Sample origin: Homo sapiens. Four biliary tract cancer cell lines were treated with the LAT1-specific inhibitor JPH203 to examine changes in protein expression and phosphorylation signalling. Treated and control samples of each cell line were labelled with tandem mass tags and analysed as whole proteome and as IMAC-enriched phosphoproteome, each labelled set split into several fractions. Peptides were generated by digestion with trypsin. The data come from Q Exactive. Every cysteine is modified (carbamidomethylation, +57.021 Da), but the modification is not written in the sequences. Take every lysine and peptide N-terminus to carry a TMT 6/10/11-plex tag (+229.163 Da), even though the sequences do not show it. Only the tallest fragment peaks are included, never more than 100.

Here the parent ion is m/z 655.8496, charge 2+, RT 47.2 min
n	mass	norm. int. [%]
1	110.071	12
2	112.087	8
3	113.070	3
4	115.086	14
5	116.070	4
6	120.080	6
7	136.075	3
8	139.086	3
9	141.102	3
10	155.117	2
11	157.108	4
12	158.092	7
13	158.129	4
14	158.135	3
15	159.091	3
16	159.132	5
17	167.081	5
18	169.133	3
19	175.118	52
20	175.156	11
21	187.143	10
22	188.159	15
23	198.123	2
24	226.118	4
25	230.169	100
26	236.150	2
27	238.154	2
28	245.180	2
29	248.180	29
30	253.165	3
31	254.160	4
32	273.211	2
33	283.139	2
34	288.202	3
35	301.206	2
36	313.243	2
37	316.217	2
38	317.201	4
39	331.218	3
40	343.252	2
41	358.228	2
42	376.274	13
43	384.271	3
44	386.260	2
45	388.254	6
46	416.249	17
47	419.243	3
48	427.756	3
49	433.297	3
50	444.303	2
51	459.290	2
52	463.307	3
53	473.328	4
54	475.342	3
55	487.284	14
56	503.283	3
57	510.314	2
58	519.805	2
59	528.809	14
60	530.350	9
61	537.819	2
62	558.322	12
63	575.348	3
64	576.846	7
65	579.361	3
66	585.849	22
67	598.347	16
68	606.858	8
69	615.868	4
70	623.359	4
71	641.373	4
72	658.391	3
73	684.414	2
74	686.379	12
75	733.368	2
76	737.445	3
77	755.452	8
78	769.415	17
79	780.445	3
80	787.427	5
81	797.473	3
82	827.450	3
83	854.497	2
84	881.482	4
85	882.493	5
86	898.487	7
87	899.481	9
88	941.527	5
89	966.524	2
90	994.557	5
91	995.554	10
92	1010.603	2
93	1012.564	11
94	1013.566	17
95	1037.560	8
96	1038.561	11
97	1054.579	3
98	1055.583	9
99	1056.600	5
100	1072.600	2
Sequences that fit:
1) WAAQT(ph)IRR | 0.99
Precursor mass error: -1.0 ppm; Share of listed intensity explained: 38%; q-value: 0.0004; Source protein: Unconventional myosin-Ic (MYO1C, O00159); Species: Homo sapiens; Observed mass: 1309.685 Da; Order not shown by the fragments: none
Fragment matches:
230.169	cleaved tag
175.118	y1
769.415	b5-H3PO4
416.249	b1
487.284	b2
558.322	b3
686.379	b4
112.087	immonium R-NH3
606.858	precursor-H3PO4^2
158.092	y1-NH3
388.254	a1
882.493	b6-H3PO4
157.108	y1-H2O
797.473	y7-H3PO4
331.218	y2
159.091	immonium W
459.290	a2
519.805	b7-H3PO4^2
444.303	y3